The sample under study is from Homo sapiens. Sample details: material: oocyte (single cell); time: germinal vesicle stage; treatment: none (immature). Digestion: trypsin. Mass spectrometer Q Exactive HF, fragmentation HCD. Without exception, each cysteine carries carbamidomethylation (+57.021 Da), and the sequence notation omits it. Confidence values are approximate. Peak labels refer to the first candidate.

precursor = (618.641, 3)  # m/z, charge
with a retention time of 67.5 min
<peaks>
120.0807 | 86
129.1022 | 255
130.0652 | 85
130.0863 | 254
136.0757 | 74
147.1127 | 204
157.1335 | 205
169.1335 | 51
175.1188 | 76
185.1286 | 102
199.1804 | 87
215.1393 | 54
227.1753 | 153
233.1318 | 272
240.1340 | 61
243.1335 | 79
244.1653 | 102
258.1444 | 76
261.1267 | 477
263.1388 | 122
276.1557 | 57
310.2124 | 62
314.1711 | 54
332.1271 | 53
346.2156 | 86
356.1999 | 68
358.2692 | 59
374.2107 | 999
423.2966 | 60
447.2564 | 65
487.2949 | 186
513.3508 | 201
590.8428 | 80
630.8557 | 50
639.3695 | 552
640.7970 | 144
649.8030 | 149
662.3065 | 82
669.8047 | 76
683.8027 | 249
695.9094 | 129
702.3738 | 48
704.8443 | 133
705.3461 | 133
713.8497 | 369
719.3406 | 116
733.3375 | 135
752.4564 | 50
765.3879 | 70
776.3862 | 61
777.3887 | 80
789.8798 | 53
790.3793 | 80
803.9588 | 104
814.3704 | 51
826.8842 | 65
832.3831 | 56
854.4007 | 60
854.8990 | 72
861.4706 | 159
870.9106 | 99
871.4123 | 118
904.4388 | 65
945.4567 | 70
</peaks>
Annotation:
120.0807  immonium F
129.1022  y1-18
130.0863  y1-17
136.0757  immonium Y
147.1127  y1
157.1335  a2
185.1286  b2
258.1444  y2-18
276.1557  y2
704.8443  y12-18^2+
705.3461  y12-17^2+
713.8497  y12^2+
826.8842  y14-17^2+
870.9106  y15^2+
871.4123  y15^2+ isotope
ID: LAQDPFPLYPGEVLEK and a potassium ion in place of a proton (+37.956 Da), position not fixed by the fragments, probability 0.40 / another sequence or form, probability 0.60
Observed mass: 1852.901 Da